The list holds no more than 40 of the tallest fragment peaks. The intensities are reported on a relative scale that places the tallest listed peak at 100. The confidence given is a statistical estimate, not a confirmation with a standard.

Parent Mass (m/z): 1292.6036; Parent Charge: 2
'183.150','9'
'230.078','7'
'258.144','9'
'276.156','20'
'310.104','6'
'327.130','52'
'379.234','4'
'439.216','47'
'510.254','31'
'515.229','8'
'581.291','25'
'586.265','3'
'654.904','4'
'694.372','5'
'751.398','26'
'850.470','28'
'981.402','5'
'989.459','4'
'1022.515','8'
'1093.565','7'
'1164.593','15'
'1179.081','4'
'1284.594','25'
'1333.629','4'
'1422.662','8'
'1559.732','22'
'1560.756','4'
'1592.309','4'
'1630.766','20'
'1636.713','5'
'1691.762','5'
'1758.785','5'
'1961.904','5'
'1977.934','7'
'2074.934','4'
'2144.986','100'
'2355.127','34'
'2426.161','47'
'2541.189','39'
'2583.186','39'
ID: [+43.0058]-DAPLPASMQAHEEAAGDVGLAAYEK (highly likely)
Modifications: carbamylation on the N-terminus; Formula: C110H170N30O40S; Matched intensity: 75%; Bonds covered: 17 of 24; Protein match: Uncharacterized protein (NVIE_010650, A0A060HNZ6); Residues: 72-96; Protein's organism: Nitrososphaera viennensis; Neutral mass: 2583.193 Da
Ions assigned:
276.16 y2
439.22 y3
510.25 y4
581.29 y5
694.37 y6
751.40 y7
850.47 y8
1022.52 y10
1093.57 y11
1164.59 y12
1422.66 y14
1559.73 y15
1630.77 y16
2144.99 y21
2355.13 y23
2426.16 y24
230.08 b2
327.13 b3
2074.93 b21
258.14 y2-H2O
379.23 int. APLP
515.23 int. PASMQ
586.27 int. PASMQA

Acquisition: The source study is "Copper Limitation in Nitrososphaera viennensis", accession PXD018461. The biological source of the sample is Nitrososphaera viennensis EN76. Sample conditions: strain: EN76; material: cells; treatment: copper limitation (TETA chelator); time: 13 days; extract: TRIzol protein extract. Protease used: trypsin. Instrument used: Q Exactive Plus. Fragment peaks have been charge-reduced to 1+ wherever their charge could be determined.